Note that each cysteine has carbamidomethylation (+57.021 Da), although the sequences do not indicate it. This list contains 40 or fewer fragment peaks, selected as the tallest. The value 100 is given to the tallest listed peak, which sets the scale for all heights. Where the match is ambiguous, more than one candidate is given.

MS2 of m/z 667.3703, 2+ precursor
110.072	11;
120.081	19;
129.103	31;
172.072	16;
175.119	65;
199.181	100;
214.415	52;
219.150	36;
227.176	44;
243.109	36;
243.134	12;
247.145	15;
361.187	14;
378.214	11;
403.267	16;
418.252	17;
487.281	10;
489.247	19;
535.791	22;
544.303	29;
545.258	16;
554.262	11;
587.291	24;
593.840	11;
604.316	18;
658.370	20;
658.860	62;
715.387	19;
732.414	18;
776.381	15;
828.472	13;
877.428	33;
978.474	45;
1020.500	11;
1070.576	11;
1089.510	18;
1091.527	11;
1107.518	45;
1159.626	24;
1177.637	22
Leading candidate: FVNQLKGESRR, probability 99%
Chemical formula: C57H96N20O17 | Monoisotopic mass: 1332.7262 Da | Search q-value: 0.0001 | Protein: MICOS complex subunit MIC60 (IMMT, Q16891) | Protein positions: 709-719 | Protein's organism: Homo sapiens | Observed mass: 1332.726 Da
Ion assignments: 120.081 [imm F], 175.119 [y1], 219.150 [a2], 243.109 [internal NQ], 247.145 [b2], 361.187 [b3], 418.252 [y3], 487.281 [y8(2+)], 489.247 [b4], 535.791 [y9-NH3(2+)], 544.303 [y9(2+)], 587.291 [y5-NH3], 593.840 [y10(2+)], 604.316 [y5], 658.370 [parent-H2O(2+)], 658.860 [parent-NH3(2+)], 715.387 [y6-NH3], 732.414 [y6], 828.472 [y7-NH3], 1070.576 [y9-NH3], 1159.626 [b10]

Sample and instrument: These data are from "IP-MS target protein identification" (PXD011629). The sample: material: SDS-PAGE gel band of immunoprecipitate; treatment: immunoprecipitation with monoclonal antibody; extract: antibody pull-down, in-gel digest. Digested with trypsin. Fragmentation used: HCD.